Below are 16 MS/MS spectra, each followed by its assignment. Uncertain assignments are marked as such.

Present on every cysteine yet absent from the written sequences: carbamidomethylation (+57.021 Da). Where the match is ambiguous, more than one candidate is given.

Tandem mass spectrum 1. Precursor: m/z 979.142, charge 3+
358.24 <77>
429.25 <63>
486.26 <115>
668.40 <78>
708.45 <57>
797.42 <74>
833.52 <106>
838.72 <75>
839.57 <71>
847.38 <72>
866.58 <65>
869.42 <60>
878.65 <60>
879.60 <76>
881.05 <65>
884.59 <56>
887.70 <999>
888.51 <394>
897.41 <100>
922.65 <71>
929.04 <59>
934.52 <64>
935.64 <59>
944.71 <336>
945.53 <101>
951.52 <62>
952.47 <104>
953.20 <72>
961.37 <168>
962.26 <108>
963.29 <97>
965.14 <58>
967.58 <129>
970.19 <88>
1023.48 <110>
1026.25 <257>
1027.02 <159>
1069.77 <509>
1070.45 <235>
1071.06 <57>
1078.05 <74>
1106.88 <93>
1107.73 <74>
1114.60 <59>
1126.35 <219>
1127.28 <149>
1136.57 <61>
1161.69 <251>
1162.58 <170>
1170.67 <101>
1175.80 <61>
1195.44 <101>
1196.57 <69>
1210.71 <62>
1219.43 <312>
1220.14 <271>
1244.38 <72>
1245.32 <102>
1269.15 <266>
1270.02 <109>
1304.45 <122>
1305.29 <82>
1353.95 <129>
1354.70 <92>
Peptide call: none found

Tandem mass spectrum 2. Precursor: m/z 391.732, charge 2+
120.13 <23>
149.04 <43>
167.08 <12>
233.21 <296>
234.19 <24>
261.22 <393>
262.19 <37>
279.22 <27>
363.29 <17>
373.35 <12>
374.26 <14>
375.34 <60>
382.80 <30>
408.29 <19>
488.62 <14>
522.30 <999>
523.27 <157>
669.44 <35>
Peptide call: unidentified

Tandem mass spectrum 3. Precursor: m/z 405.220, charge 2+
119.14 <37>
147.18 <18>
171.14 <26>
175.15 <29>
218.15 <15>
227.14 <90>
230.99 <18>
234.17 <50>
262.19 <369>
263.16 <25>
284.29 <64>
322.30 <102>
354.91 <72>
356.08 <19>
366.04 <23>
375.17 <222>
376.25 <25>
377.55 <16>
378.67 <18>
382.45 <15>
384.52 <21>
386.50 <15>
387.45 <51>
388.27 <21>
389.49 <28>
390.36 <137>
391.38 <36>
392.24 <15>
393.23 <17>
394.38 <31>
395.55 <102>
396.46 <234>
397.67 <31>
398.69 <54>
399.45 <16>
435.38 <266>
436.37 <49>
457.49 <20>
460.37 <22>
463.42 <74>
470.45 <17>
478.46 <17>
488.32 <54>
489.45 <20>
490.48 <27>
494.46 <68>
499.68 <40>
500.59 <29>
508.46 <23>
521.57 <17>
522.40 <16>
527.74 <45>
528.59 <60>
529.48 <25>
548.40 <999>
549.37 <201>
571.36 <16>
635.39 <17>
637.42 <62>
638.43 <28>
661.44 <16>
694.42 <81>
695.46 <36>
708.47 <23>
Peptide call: no reliable match

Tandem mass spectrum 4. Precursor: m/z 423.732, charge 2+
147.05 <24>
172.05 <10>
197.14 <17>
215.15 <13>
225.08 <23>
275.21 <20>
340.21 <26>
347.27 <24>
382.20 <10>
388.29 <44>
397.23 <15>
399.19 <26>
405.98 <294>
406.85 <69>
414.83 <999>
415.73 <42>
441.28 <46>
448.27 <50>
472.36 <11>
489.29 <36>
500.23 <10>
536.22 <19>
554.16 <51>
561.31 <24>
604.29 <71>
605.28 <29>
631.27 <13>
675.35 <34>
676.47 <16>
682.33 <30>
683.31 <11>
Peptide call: EIDTLQK (0.90)
Labelled peaks:
y1 147.05
b2-H2O 225.08
y2 275.21
b3-H2O 340.21
y3 388.29
parent-H2O++ 414.83
b4-H2O 441.28
y4 489.29
y5 604.29
y5 M+1 605.28
b6-H2O 682.33

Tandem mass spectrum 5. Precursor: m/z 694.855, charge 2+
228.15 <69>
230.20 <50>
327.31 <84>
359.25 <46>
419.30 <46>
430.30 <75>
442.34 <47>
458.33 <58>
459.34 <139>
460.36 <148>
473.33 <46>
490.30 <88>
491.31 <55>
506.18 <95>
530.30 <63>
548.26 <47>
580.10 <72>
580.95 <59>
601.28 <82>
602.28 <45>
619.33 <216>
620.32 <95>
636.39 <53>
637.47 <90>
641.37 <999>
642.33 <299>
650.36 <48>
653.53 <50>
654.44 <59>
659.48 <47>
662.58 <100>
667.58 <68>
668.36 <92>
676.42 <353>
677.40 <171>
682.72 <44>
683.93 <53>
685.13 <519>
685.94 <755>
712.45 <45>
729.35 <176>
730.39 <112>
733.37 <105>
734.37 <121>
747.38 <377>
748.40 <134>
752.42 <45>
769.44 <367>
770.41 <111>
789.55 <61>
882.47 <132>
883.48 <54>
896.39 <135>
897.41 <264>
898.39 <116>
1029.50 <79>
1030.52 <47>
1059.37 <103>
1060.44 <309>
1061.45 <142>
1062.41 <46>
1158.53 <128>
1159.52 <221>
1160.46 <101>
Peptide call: unassigned

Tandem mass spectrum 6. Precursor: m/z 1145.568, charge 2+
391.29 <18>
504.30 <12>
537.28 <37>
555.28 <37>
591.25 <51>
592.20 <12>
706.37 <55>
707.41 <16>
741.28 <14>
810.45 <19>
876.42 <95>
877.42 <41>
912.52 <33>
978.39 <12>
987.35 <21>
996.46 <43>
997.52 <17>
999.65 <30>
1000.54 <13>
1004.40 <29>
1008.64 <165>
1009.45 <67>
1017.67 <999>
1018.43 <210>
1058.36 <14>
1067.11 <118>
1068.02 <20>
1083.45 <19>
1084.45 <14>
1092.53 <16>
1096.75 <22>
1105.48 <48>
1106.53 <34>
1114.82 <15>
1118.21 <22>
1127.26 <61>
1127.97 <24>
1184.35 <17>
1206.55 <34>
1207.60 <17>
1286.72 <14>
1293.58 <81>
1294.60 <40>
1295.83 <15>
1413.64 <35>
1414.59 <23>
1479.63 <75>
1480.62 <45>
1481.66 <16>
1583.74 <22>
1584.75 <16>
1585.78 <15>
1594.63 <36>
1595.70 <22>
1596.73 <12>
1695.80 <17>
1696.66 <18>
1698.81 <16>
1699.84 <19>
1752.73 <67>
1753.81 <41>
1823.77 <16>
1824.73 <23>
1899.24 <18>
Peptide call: no reliable match

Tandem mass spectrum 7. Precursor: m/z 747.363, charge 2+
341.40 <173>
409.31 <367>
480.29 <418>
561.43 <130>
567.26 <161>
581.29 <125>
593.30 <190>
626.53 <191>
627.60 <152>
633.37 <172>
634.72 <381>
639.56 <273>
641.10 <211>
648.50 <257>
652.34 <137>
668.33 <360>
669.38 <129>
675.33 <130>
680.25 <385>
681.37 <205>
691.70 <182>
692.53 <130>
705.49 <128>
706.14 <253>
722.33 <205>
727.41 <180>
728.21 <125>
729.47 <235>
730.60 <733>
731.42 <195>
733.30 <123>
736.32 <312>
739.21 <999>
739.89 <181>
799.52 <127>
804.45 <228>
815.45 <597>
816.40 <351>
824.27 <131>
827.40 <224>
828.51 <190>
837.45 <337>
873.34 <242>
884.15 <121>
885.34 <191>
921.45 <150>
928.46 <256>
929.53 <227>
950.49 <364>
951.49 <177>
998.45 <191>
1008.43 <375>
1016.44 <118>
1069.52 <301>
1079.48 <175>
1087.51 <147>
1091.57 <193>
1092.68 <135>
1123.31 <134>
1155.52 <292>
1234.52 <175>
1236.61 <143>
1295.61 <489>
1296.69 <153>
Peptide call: no confident match

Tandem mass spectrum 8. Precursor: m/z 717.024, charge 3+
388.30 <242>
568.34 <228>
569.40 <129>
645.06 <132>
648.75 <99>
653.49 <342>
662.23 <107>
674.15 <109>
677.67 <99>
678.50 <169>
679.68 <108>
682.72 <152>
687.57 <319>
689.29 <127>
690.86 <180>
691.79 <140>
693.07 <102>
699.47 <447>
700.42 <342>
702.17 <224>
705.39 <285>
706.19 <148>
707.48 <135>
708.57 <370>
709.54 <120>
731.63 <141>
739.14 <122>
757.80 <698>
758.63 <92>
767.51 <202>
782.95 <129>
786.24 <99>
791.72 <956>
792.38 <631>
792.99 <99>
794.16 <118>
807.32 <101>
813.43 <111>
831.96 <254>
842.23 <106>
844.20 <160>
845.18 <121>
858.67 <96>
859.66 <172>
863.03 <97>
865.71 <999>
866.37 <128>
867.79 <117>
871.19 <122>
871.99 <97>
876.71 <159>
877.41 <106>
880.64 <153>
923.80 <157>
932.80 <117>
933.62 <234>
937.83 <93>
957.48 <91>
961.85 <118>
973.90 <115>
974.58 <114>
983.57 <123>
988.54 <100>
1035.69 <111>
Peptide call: unknown

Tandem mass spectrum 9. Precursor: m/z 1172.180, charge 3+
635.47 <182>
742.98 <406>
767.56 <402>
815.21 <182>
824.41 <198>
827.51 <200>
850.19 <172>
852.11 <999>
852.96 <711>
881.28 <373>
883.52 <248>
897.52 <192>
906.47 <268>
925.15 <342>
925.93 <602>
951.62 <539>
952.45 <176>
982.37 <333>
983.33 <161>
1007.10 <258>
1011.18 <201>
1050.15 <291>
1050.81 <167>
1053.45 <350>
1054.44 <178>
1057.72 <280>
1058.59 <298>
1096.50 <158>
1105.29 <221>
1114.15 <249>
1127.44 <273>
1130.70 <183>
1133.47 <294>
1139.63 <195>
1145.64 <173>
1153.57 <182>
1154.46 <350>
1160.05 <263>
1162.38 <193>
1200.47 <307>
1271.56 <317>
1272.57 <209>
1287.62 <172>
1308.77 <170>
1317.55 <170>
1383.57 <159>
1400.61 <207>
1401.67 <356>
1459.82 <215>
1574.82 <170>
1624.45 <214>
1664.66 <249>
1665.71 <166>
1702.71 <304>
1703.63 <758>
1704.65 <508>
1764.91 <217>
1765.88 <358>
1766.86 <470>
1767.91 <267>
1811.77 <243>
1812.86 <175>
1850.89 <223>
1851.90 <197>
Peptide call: not identified

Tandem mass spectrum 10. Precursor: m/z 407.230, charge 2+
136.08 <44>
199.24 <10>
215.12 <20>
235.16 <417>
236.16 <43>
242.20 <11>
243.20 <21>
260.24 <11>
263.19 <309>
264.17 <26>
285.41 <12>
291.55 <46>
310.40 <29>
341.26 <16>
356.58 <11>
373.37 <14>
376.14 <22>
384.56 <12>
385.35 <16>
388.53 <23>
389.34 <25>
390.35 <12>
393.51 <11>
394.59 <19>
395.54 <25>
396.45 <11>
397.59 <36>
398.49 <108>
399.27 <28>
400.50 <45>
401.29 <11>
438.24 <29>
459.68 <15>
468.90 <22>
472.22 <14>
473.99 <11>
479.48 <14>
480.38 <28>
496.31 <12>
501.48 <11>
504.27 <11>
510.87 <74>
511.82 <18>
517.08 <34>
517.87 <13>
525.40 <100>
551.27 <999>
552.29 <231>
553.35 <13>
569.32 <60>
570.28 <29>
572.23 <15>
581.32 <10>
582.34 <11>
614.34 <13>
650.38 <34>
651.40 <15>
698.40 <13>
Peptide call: no reliable match

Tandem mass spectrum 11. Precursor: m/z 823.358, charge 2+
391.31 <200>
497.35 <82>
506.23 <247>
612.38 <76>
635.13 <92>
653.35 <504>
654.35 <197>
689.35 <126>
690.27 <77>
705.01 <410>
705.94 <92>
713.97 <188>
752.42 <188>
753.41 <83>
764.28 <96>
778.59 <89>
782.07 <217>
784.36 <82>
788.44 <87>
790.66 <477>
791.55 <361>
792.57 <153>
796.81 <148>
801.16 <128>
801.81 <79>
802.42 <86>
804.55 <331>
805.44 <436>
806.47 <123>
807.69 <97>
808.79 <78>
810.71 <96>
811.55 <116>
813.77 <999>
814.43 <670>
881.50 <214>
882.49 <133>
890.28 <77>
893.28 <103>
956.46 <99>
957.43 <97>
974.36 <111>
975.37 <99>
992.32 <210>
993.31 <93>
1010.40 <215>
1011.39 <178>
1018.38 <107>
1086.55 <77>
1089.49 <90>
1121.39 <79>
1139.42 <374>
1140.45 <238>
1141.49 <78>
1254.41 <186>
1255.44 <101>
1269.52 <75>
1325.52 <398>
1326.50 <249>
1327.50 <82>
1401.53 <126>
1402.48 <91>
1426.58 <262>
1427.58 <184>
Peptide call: unknown

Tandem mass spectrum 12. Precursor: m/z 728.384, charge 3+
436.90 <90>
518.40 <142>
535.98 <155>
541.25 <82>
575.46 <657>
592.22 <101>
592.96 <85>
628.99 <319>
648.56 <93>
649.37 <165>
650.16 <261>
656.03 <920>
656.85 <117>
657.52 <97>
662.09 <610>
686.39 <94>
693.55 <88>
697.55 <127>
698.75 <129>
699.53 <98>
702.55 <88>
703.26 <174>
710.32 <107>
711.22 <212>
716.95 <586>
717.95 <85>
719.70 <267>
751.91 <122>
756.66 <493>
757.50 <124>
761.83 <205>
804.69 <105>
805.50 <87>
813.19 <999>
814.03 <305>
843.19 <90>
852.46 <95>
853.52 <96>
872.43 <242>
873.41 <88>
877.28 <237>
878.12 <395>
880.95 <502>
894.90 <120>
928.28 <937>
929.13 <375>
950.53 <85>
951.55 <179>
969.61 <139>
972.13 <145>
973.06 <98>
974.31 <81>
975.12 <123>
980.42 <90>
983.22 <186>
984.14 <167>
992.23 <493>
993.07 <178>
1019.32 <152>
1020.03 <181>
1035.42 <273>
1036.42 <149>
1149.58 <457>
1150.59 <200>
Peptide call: SLQTEIDNVIGDVREPEIR (0.90)
Labelled peaks:
y9++ 535.98
b5-H2O 541.25
y17+++ 662.09
y13++ 756.66
y14++ 813.19
y16++ 928.28
y17++ 992.23

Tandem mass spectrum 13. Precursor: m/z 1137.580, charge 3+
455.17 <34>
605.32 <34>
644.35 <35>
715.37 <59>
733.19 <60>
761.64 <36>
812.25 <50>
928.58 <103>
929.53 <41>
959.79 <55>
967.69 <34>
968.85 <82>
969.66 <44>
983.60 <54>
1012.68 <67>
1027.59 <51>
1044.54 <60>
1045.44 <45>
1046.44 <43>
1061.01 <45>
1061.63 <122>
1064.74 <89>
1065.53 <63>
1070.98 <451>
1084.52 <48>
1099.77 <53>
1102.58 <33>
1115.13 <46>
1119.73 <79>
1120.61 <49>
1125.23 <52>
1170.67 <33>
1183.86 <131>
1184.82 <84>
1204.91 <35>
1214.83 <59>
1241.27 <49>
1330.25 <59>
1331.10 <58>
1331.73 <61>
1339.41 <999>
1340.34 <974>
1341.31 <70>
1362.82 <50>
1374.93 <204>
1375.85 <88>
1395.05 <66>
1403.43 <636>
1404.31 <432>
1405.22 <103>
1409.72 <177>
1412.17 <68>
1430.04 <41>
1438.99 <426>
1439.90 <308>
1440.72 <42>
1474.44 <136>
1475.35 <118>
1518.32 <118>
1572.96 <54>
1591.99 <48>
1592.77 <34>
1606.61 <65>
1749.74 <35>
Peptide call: none found

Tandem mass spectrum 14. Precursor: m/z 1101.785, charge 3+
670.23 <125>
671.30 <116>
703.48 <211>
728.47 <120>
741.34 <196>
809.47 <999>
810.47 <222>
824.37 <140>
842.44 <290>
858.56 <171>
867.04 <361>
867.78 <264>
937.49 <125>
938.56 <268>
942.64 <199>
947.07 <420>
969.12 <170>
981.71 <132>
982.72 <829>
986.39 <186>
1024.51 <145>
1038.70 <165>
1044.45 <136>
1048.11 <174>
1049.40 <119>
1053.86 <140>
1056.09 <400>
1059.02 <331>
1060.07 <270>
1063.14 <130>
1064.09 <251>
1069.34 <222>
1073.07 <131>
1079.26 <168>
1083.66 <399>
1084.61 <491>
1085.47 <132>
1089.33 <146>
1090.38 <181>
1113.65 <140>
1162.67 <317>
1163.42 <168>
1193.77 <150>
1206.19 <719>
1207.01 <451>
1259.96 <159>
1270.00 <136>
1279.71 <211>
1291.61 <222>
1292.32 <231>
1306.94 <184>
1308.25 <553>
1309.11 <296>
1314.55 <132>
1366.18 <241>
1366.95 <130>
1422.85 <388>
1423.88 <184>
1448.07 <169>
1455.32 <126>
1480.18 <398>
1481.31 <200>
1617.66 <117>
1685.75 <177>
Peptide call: not identified

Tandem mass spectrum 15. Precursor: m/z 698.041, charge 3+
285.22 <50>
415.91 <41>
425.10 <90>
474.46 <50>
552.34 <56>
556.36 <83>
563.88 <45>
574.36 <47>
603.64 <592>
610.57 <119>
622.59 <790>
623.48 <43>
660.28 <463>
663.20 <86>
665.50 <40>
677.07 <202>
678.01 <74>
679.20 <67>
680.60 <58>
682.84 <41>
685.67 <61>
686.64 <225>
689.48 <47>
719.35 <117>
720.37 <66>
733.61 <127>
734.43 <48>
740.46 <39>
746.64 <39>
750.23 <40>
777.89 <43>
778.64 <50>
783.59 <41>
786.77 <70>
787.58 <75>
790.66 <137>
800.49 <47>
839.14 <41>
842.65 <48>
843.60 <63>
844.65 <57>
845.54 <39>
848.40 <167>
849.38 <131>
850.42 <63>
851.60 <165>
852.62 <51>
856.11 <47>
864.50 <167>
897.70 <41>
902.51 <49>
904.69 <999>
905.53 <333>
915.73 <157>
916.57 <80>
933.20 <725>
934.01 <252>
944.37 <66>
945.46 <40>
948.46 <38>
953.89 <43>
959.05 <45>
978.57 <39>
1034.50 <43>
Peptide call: QRPHTVAGGELLIEDSELK (0.35)
Labelled peaks:
b2 285.22
y17+++ 603.64
b6 719.35
y15++ 787.58
b7 790.66
y16++ 856.11
y17++ or b9 904.69

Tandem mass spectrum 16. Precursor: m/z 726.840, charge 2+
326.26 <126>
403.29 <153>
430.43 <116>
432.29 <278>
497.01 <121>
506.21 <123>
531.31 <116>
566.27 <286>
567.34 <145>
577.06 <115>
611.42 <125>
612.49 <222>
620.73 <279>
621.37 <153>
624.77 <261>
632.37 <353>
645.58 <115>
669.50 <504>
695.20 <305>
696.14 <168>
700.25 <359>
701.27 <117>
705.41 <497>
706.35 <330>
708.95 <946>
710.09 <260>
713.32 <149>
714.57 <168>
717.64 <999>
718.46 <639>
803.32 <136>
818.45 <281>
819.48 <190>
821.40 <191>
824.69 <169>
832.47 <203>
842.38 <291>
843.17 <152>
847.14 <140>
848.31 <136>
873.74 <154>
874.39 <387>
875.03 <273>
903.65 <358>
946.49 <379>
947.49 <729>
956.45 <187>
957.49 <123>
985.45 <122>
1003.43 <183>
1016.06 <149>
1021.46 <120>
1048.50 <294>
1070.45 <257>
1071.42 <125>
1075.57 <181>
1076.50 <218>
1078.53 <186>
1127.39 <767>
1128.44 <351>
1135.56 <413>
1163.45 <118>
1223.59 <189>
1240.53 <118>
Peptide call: no confident match

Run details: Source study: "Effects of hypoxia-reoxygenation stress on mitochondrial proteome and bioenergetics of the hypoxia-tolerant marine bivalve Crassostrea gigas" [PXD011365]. The sample was taken from Magallana gigas. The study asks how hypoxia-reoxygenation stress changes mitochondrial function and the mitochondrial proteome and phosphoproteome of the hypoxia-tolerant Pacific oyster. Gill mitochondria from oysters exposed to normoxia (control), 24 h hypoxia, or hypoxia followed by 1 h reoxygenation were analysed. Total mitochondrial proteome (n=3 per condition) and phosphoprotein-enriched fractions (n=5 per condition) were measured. The peptides result from digestion with trypsin. Low-resolution MS/MS; allow 0.5 m/z on fragment masses.